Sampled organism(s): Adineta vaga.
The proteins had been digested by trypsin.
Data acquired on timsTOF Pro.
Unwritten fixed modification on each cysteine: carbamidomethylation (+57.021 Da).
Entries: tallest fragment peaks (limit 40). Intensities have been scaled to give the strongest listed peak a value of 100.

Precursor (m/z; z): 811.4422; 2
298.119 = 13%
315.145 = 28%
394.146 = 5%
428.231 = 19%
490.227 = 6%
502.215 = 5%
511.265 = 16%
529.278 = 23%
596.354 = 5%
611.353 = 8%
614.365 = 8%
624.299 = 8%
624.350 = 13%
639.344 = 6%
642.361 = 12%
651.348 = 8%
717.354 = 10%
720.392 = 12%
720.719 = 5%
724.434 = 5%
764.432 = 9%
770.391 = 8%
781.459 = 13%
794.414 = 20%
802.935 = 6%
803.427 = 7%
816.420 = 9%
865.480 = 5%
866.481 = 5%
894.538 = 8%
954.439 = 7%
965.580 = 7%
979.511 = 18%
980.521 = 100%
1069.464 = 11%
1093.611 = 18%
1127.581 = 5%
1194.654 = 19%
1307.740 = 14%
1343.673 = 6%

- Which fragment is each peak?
  y5 639.34; y6 +M 770.39; y8 +PI 980.52; y9 +L 1093.61; y10 +T 1194.65; y11 +L 1307.74; b2 +WQ 315.15; b3 +L 428.23; b4 +T 529.28; b5 +L 642.36; b2-NH3 298.12; b4-H2O 511.27; b5-H2O 624.35; a5 614.37; prec-NH3++ 802.94

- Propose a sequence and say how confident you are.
  WQLTLPIMSTLYR, probability 99%
Likely also present: MFDTFNTLFDTLR, charge 2, m/z 810.89; its peaks: b3 394.15; y5 651.35; y6 764.43; y7 865.48